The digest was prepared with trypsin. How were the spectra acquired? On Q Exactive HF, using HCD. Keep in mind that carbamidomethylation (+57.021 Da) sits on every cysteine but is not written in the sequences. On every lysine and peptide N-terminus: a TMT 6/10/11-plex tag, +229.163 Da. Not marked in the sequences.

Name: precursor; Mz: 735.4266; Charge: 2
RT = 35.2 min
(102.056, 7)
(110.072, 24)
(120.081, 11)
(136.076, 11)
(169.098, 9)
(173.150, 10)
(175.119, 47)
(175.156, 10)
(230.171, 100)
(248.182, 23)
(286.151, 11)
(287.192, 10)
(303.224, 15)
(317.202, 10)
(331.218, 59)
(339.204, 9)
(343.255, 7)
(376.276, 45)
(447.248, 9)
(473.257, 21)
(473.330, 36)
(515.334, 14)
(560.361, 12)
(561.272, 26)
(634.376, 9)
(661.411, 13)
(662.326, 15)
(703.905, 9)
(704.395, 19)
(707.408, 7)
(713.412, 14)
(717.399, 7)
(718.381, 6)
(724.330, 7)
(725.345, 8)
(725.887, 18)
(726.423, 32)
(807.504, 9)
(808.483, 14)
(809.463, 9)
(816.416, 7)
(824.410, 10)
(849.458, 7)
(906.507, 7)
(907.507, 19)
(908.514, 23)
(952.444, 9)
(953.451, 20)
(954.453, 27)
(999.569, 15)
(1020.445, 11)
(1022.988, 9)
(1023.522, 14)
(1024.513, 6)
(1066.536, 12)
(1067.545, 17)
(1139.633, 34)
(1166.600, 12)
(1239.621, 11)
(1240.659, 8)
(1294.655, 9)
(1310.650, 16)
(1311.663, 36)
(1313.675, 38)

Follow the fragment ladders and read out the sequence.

Precursor m/z = 735.4266, charge = 2+, neutral mass = 1468.839 Da.

The y ions, taken from the C-terminus, build up from water plus a proton (19.018):
y1 376.276: +357.258 = K(+229.16)
y2 473.330: +97.054 = P
y3 560.361: +87.031 = S
y4 661.411: +101.050 = T
y5 808.483: +147.072 = F
y(n) 1139.633: +331.150 = an open gap
End of the y ladder to MH+: 330.21 = T with the terminal +229.16

Reading, N- to C-terminus: T<331.150>FTSPK (unresolved stretches are given as masses).

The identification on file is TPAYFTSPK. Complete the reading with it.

331.150 Da is PAY, whose residues add up to 331.153.
The peptide's calculated mass is 1468.833 Da.

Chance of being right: 0.99
Fragment assignments:
376.276	y1
473.330	y2
560.361	y3
661.411	y4
808.483	y5
1139.633	y8
331.218	b1
303.224	a1
726.423	prec-H2O++
120.081	imm F
136.076	imm Y
230.171	whole tag
Probable second peptide in the scan: SEDYVELVQR [z=2] - y1 175.119, y4 515.334, b3 561.272, y7 906.507, b6 952.444